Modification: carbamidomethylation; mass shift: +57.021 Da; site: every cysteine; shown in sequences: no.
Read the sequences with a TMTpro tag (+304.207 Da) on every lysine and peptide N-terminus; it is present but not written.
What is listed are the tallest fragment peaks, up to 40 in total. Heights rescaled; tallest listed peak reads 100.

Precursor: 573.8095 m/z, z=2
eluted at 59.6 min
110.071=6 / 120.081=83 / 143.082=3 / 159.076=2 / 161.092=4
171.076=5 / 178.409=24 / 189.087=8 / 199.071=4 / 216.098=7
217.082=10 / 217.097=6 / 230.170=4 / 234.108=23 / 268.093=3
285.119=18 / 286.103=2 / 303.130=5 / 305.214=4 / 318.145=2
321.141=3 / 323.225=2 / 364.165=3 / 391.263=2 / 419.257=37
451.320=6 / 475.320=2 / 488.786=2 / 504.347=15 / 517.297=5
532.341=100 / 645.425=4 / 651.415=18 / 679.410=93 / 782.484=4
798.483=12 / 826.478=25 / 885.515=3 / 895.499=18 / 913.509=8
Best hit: NLFFSTN, probability 0.95
Modified residues: only the fixed ones | Elemental formula: C47[13C]7H80N10[15N]2O15 | Error: +0.2 ppm | Share of listed intensity explained: 82% | Bond coverage: 5 of 6 | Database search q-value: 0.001 | Protein match: UDP-glucose 6-dehydrogenase (UGDH, O60701) | Taxon: Homo sapiens | Order not fixed by the main ion series: T6-N7
Marked peaks: {"imm F": 120.081, "internal-ST-CO": 161.092, "internal-ST-H2O": 171.076, "internal-ST": 189.087, "y2-H2O": 216.098, "y2-NH3": 217.082, "y2": 234.108, "y3-H2O": 303.130, "intact tag": 305.214, "y3": 321.141, "a1": 391.263, "b1": 419.257, "a2": 504.347, "b2": 532.341, "a3": 651.415, "b3": 679.410, "a4": 798.483, "b4": 826.478, "a5": 885.515, "b5-H2O": 895.499, "b5": 913.509}

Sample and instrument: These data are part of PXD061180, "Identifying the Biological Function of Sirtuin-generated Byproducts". The sample analysed here came from Homo sapiens. Experimental condition: strain: HCT116; material: cell lysate; extract: soluble fraction after 48-58 °C heat gradient; multiplexed treatments: water control, O-acetyl-ADP-ribose, ADP-ribose, nicotinamide, NAD, AMP (1 mM each). Enzymatic digestion was performed using trypsin. Instrument = Orbitrap Fusion Lumos; fragmentation = HCD.